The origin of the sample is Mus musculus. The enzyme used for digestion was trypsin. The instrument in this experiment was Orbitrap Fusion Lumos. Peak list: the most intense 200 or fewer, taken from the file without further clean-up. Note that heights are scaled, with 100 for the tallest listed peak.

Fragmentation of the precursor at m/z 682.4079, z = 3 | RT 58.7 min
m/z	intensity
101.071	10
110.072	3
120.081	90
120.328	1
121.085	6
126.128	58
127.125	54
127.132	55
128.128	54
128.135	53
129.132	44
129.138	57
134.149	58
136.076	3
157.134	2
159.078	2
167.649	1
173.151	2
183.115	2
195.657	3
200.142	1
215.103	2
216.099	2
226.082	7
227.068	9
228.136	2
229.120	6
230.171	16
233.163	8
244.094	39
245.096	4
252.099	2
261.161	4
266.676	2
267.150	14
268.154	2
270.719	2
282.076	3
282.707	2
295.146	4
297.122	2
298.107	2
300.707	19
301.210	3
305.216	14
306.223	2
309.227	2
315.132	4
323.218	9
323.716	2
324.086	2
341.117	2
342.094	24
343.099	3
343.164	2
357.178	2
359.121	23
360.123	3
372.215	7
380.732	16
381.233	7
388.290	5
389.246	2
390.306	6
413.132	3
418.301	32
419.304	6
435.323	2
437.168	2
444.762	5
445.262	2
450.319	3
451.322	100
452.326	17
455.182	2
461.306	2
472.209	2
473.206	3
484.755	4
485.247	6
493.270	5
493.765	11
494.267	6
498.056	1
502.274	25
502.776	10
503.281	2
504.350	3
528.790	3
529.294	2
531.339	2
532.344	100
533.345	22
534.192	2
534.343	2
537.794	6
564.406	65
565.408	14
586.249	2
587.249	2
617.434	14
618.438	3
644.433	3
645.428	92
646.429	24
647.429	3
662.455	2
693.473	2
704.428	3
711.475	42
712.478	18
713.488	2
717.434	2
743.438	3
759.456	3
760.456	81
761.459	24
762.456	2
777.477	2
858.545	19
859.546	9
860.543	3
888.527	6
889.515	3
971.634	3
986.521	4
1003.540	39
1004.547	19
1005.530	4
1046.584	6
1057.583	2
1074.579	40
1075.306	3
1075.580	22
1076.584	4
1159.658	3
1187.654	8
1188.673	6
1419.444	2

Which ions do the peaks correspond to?
451.322 y1, 564.406 y2, 282.707 y2²⁺, 711.475 y3, 858.545 y4, 971.634 y5, 418.301 b1, 532.344 b2, 645.428 b3, 760.456 b4, 1003.540 b6, 1074.579 b7, 1187.654 b8, 986.521 b6-NH3, 390.306 a1, 504.350 a2, 617.434 a3, 1046.584 a7, 200.142 int. NI-CO, 216.099 int. DQ-CO, 228.136 int. NI, 229.120 int. ID, 244.094 int. DQ, 261.161 int. LF, 267.150 int. FF-CO, 295.146 int. FF, 315.132 int. QDA, 343.164 int. NID, 357.178 int. IDQ, 359.121 int. DQD, 472.209 int. IDQD, 101.071 imm(Q), 120.081 imm(F), 305.216 intact tag, 126.128 reporter, 127.125 reporter, 127.132 reporter, 128.128 reporter, 128.135 reporter, 129.132 reporter, 129.138 reporter, 134.149 reporter, 121.085 imm(F) 13C, 245.096 int. DQ 13C, 268.154 int. FF-CO 13C, 360.123 int. DQD 13C, 419.304 b1 13C, 452.326 y1 13C, 533.345 b2 13C, 565.408 y2 13C, 618.438 a3 13C, 646.429 b3 13C, 647.429 b3 13C2, 712.478 y3 13C, 713.488 y3 13C2, 761.459 b4 13C, 762.456 b4 13C2, 859.546 y4 13C, 860.543 y4 13C2, 1004.547 b6 13C, 1075.580 b7 13C, 1076.584 b7 13C2

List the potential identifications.
1. (tmtpro)-LNIDQDALFFLK(tmtpro), probability 99%

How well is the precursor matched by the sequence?
The m/z calculates to 682.4024, so the error is +8.0 ppm.

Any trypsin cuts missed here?
No missed cleavages.

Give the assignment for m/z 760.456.
The peak at m/z 760.456 is assigned to b4, which represents the first 4 residues (LNID), charge 1+.

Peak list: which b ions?
b1, b2, b3, b4, b6, b7 and b8.